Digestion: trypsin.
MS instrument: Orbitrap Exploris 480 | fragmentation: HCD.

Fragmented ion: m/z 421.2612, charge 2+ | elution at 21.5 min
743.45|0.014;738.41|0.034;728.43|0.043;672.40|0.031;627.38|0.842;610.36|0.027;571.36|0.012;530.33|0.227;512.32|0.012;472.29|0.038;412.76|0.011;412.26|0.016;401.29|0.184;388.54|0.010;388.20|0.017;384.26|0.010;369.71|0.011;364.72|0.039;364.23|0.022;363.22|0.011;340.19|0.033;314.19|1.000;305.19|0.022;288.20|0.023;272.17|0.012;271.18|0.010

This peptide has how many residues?
Residues: 7.

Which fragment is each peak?
271.18: y2-17
288.20: y2
305.19: y5-18^2
314.19: y5^2
340.19: int PEL
364.72: y6^2
384.26: y3-17
401.29: y3
512.32: y4-18
530.33: y4
610.36: y5-17
627.38: y5
728.43: y6

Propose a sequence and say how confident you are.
{"LTPELLR": 0.98}

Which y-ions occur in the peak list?
y2, y3, y4, y5 and y6.

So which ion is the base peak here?
Peak at m/z 314.19, assigned y5^2: the last 5 residues (PELLR), charge 2+.

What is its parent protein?
Peptidase, M16 (Pitrilysin) family (MXAN_1141, Q1DD72), residues 693 to 699.

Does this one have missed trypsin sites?
None were missed.